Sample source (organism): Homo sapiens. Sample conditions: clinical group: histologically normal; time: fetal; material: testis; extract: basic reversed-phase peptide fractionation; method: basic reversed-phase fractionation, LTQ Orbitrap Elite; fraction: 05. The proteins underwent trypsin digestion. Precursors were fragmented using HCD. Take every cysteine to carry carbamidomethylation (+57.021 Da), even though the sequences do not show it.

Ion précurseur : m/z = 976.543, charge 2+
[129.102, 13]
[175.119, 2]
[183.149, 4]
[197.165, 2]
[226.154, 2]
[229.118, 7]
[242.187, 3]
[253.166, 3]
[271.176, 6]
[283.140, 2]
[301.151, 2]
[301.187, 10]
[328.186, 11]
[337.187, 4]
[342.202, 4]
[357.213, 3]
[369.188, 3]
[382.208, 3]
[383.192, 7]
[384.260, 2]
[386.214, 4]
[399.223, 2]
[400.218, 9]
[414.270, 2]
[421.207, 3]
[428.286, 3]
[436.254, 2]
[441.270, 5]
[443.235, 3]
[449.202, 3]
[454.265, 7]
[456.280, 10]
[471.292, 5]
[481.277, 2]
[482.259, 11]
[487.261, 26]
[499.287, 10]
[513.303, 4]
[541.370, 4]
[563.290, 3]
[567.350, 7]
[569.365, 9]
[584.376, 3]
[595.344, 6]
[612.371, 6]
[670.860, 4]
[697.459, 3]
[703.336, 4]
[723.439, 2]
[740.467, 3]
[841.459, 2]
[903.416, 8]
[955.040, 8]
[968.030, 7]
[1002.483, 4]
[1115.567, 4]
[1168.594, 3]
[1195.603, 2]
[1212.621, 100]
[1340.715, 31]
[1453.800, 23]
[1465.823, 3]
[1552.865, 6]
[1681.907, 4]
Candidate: [+43.0058]-KVEVIKPLVAETDTPNR
Estimated confidence: very high, 99%
Chemical formula: C85H146N24O28; Share of listed intensity explained: 75%; Protein match: 3-hydroxy-3-methylglutaryl-coenzyme A reductase (HMGCR, P04035); Position in protein: 396-412; Measured neutral mass: 1951.071 Da; Order not fixed by the main ion series: K1-V2, A10-E11, T12-D13, P15-N16
Interpreted peaks:
1212.621 → y(11)
1340.715 → y(12)
487.261 → y(4)
1453.800 → y(13)
328.186 → internal VEV
482.259 → b(4)-NH3
499.287 → b(4)
400.218 → b(3)
903.416 → y(8)
968.030 → precursor-NH3^2+
229.118 → internal VE
383.192 → b(3)-NH3
612.371 → b(5)
1552.865 → y(14)
271.176 → b(2)
595.344 → b(5)-NH3
471.292 → a(4)
441.270 → internal VEVI
703.336 → y(6)
1002.483 → y(9)
386.214 → y(3)
1681.907 → y(15)
670.860 → y(12)^2+
1115.567 → y(10)
342.202 → internal EVI
584.376 → a(5)
740.467 → b(6)
382.208 → b(3)-H2O
253.166 → b(2)-H2O
242.187 → internal IK
369.188 → y(3)-NH3
1465.823 → b(13)
841.459 → y(15)^2+
1195.603 → y(11)-NH3
481.277 → b(4)-H2O
723.439 → b(6)-NH3
226.154 → internal KP
175.119 → y(1)